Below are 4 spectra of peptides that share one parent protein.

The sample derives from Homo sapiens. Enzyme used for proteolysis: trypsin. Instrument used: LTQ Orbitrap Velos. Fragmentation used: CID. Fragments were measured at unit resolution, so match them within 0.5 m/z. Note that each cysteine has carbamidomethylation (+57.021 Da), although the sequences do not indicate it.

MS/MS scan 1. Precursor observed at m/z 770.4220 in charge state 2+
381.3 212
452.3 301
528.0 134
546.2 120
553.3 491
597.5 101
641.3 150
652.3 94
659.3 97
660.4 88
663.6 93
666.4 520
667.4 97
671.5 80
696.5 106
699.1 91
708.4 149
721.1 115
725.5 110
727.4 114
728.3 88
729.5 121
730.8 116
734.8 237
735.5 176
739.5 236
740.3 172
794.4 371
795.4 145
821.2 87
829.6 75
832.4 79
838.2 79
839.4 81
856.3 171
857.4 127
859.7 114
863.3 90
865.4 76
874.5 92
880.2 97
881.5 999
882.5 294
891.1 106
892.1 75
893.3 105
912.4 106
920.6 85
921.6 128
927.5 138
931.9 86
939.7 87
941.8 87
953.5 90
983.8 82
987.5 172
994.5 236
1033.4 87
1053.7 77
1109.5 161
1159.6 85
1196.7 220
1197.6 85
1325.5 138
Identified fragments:
381.3 y3
452.3 y4
546.2 b5
553.3 y5
641.3 b6-18
659.3 b6
666.4 y6
667.4 y6+i
794.4 y7
795.4 y7+i
856.3 b8-18
881.5 y8
882.5 y8+i
987.5 b9
994.5 y9
1109.5 y10
1159.6 b11
1196.7 y11
1197.6 y11+i
1325.5 y12
Best match: ITESDLSQLTASIR(+6)
P(correct): 99%

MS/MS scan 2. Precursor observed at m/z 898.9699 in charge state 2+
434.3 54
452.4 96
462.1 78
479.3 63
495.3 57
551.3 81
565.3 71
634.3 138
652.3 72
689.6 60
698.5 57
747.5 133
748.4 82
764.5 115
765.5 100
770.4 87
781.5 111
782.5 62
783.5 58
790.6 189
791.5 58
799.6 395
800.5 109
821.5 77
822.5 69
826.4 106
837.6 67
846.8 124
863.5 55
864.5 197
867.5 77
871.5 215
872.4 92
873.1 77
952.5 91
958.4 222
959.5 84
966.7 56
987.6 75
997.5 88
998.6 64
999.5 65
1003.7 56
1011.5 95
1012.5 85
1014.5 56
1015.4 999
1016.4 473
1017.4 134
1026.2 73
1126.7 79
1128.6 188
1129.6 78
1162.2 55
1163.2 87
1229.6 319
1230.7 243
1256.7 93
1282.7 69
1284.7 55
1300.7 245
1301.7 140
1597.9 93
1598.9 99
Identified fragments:
479.3 b5-18
495.3 y4
551.3 b6-17
652.3 b7-17
764.5 b8-18
770.4 y6
790.6 y15-18^2
799.6 y15^2
821.5 b9-18
871.5 y7
872.4 y7+i
958.4 y8
959.5 y8+i
997.5 y9-18
998.6 y9-18+i
999.5 a11
1015.4 y9
1016.4 y9+i
1128.6 y10
1129.6 y10+i
1229.6 y11
1230.7 y11+i
1282.7 y12-18
1284.7 b13-18
1300.7 y12
1301.7 y12+i
1597.9 y15
1598.9 y15+i
Best match: QAPSIATIGSTCDLNLK(+8)
P(correct): 99%

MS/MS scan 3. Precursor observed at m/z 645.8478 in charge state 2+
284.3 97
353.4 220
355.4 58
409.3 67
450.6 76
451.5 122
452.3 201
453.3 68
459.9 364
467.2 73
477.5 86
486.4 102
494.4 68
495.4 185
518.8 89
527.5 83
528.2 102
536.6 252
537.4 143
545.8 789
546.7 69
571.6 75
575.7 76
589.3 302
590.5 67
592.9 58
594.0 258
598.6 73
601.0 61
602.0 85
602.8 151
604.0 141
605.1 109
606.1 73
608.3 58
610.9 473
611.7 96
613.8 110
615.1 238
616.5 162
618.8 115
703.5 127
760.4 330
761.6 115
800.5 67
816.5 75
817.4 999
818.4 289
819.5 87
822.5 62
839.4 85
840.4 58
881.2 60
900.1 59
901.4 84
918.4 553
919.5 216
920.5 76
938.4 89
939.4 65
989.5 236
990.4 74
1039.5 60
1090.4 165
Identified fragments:
409.3 y8^2
452.3 y4
453.3 y4+i
459.9 y9^2
495.4 y10^2
545.8 y11^2
589.3 y5
590.5 y5+i
703.5 y6
760.4 y7
817.4 y8
818.4 y8+i
839.4 b9
840.4 b9+i
901.4 y9-17
918.4 y9
919.5 y9+i
938.4 b10
939.4 b10+i
989.5 y10
990.4 y10+i
1039.5 b11
1090.4 y11
Best match: SLTATGGNHVTAR(+6)
P(correct): 99%

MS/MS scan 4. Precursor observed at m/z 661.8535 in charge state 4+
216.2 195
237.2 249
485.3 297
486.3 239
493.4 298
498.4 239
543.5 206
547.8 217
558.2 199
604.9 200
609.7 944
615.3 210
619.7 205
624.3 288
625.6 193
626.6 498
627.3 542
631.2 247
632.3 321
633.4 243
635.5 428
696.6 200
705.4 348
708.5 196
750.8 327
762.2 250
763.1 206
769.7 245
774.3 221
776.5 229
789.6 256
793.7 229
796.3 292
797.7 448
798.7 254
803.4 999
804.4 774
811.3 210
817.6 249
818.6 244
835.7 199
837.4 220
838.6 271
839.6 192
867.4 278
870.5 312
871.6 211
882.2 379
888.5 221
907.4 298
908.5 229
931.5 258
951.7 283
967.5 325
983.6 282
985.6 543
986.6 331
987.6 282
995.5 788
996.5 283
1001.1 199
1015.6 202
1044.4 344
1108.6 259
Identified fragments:
237.2 b2
485.3 b10^2
493.4 y9^2
558.2 b5
615.3 b6
696.6 b14-18^2 or y20^3
705.4 b14^2
750.8 y21^3
762.2 b15^2
803.4 y23^3
817.6 y7
838.6 y15^2
882.2 y16^2
888.5 y8
967.5 y18^2
985.6 y9
986.6 y9+i
1015.6 y19^2
1044.4 y20^2
Best match: HVSAYGPGLSHGM(ox)VNK(+8)PATFTIVTK(+8)
P(correct): 99%

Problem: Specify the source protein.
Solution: Filamin-C (FLNC, Q14315).